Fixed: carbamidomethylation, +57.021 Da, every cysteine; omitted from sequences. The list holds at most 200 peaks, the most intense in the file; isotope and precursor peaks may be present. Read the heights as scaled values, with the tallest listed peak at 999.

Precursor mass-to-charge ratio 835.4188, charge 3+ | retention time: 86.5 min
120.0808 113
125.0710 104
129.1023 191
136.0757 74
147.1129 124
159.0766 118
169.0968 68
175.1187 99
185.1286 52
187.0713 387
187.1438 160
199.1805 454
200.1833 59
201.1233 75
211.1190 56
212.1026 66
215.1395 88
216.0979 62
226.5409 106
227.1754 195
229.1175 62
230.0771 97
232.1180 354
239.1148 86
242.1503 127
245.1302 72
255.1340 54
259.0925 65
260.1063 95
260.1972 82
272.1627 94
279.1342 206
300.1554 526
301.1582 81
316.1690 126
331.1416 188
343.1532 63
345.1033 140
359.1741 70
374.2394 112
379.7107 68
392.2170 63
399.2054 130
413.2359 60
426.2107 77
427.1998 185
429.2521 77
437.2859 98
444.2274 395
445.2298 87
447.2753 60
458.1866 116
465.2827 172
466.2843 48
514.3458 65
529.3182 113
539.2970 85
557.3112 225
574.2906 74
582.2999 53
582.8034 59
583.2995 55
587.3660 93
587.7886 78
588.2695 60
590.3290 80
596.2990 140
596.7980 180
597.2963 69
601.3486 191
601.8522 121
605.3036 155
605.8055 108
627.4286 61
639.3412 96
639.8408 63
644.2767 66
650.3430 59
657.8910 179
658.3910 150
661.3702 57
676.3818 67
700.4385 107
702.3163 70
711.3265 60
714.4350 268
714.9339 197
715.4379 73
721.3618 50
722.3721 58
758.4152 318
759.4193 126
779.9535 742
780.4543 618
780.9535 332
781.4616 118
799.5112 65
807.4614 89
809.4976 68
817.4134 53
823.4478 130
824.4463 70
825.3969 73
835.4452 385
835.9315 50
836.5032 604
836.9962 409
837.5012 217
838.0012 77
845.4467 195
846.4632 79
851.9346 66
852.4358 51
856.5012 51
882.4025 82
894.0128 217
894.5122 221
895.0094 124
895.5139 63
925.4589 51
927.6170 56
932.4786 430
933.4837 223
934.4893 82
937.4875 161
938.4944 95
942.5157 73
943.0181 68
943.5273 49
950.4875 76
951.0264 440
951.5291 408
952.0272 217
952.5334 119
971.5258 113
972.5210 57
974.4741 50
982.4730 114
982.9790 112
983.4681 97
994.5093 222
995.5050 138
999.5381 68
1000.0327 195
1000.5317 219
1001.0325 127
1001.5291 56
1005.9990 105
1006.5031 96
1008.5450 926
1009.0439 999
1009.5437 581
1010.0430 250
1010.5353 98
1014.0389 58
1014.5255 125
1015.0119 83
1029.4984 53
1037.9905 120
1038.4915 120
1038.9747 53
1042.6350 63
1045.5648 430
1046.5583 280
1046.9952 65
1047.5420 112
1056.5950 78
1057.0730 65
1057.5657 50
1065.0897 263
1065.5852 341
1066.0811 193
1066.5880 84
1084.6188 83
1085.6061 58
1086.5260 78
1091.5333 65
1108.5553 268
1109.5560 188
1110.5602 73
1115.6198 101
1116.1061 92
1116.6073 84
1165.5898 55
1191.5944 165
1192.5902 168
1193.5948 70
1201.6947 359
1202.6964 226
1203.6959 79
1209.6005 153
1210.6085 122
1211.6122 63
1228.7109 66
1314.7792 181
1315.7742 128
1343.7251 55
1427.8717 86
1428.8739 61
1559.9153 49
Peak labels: 147.11 y1, 260.20 y2, 374.24 y3, 700.44 y6, 799.51 y7, 1042.64 y9, 1228.71 y10, 1343.73 y11, 851.93 y14^2+, 925.46 y15^2+, 982.47 y16^2+, 187.07 b2, 300.16 b3, 413.24 b4, 129.10 y1-18, 1037.99 y17-17^2+, 159.08 a2, 272.16 a3, 301.16 b3 iso1, 852.44 y14^2+ iso1, 982.98 y16^2+ iso1, 1038.49 y17-17^2+ iso1
What it could be:
#1 DALIQNM(+15.99)TEEDWDKVINVNLK	fairly high
Mods: oxidation on M7
Monoisotopic mass: 2503.2265 Da
Explained intensity: 9%
Cleavages seen: 14 of 20
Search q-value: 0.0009
Source protein: Ketoreductase domain-containing protein (Ferpe_0221, H9UA29)
Position in protein: 86-106
Species: Fervidobacterium pennivorans
Precursor neutral mass: 2503.235 Da
Residues the ladder does not order: D1-A2, T8-E10, D13-K14, I16-V18

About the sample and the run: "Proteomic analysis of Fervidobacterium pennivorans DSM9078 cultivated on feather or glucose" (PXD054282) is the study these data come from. Organism of origin: Fervidobacterium pennivorans DSM 9078. Protease for the digest: trypsin. Instrument: Orbitrap Exploris 480.